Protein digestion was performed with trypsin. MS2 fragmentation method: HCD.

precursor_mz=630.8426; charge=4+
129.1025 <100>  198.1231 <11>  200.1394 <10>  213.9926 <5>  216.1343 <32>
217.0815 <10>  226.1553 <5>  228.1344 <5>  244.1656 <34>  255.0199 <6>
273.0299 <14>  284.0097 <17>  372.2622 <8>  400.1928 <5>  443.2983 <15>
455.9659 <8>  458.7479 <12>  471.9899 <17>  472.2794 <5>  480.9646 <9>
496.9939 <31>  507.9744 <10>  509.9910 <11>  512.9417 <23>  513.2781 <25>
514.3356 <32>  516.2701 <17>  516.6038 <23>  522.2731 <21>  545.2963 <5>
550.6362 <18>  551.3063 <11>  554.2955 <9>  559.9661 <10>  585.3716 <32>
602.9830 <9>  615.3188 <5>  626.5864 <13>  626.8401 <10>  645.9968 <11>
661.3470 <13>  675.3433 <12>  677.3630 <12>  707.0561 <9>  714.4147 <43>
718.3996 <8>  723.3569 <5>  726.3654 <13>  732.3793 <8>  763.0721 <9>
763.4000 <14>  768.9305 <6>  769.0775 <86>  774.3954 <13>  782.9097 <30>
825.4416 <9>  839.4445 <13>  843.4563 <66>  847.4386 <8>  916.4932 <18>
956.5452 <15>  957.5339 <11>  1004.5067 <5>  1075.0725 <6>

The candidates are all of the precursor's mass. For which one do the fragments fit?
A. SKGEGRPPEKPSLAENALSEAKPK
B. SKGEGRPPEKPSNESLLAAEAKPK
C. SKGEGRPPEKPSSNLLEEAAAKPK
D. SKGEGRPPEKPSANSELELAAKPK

Option C. Number of matched b and y ions: 10 for A, 10 for B, 19 for C and 9 for D.

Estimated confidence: confident, 99%
Peaks accounted for: y1-H2O = 129.10; y22+++ = 769.08; y8 = 843.46; y7 = 714.41; y2 = 244.17; b2 = 216.13; y6 = 585.37; y5 = 514.34; b15++ = 782.91; b15+++ = 522.27; y9 = 956.55; y4 = 443.30; b14++ = 726.37; precursor-NH3++++ = 626.59; b16++ = 839.44; b15-NH3++ = 774.40; b18+++ = 646.00; b2-H2O = 198.12; b16+++ = 559.97; int AK = 200.14; precursor-NH3++++ iso1 = 626.84; y20+++ = 707.06; y8-H2O = 825.44; b17+++ = 602.98; y3 = 372.26; int GEGR = 400.19; y2-H2O = 226.16; b6 = 615.32; int NL = 228.13